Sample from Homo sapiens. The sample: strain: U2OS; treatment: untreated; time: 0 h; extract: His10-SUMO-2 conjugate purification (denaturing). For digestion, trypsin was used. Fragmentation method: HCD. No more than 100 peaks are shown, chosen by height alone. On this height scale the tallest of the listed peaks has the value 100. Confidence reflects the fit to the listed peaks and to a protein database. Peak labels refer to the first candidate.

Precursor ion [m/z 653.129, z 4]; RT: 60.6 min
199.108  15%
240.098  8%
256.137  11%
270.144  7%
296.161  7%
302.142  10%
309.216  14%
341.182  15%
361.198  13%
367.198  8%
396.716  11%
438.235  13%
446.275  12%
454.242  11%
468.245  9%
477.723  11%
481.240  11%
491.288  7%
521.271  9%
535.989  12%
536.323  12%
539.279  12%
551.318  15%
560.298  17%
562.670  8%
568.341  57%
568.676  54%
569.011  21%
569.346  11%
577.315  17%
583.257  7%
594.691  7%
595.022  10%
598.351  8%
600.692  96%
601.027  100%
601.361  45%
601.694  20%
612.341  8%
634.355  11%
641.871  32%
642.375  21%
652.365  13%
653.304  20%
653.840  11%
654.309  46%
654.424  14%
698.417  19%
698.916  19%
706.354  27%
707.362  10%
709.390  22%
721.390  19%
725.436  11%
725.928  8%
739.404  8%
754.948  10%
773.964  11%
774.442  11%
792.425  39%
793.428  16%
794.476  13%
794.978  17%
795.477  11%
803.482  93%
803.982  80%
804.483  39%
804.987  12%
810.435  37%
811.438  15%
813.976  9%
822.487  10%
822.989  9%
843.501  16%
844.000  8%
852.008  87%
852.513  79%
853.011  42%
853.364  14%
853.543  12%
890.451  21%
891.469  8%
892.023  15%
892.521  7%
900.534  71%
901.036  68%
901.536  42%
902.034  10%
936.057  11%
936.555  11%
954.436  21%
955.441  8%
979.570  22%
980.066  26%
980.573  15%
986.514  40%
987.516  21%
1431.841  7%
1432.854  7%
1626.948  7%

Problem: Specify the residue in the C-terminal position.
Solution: R = arginine.

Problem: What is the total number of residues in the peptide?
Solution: It has 26 residues.

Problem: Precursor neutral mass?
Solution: M = (m/z − 1.00728) × 4 = 2608.487 Da.

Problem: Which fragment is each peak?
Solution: 601.027 -> y17 3+ iso1; 600.692 -> y17 3+; 803.482 -> y15 2+; 852.008 -> y16 2+; 803.982 -> y15 2+ iso1; 852.513 -> y16 2+ iso1; 900.534 -> y17 2+; 901.036 -> y17 2+ iso1; 568.341 -> y16 3+; 568.676 -> y16 3+ iso1; 601.361 -> y17 3+ iso2; 901.536 -> y17 2+ iso2; 853.011 -> y16 2+ iso2; 804.483 -> y15 2+ iso2; 792.425 -> b9-H2O; 810.435 -> b9; 641.871 -> y12 2+; 980.066 -> y19 2+ iso1; 979.570 -> y19 2+; 569.011 -> y16 3+ iso2; 642.375 -> y12 2+ iso1; 601.694 -> y17 3+ iso3; 698.916 -> y13 2+ iso1; 698.417 -> y13 2+; 721.390 -> b8-H2O; 794.978 -> y15-H2O 2+ iso1; 793.428 -> b9-H2O iso1; 843.501 -> y16-NH3 2+; 199.108 -> b2; 551.318 -> int PPTAAL; 980.573 -> y19 2+ iso2; 811.438 -> b9 iso1; 892.023 -> y17-NH3 2+; 341.182 -> int PTAA; 438.235 -> int PPTAA; 794.476 -> y15-H2O 2+; 539.279 -> b6; 536.323 -> y15 3+ iso1; 804.987 -> y15 2+ iso3; 535.989 -> y15 3+; 936.057 -> y18 2+; 795.477 -> y15-H2O 2+ iso2; 634.355 -> b7-H2O; 936.555 -> y18 2+ iso1; 569.346 -> y16 3+ iso3; 754.948 -> y14 2+; 902.034 -> y17 2+ iso3; 468.245 -> b5; 521.271 -> b6-H2O; 739.404 -> b8; 598.351 -> y11 2+; 844.000 -> y16-NH3 2+ iso1; 367.198 -> int PPTA; 270.144 -> int PTA; 892.521 -> y17-NH3 2+ iso1; 491.288 -> y9 2+; 296.161 -> b3

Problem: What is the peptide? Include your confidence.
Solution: TPPTAALSAPPPLISTLGGRPVSPRR
Certainty: confident, 99%

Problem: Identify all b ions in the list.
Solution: b2, b3, b5, b6, b8 and b9.

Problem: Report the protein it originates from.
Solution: Autism susceptibility gene 2 protein (AUTS2, Q8WXX7), residues 1211 to 1236.

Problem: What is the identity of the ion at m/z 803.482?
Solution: For m/z 803.482, the assignment is y15 2+: the last 15 residues (PLISTLGGRPVSPRR), charge 2+.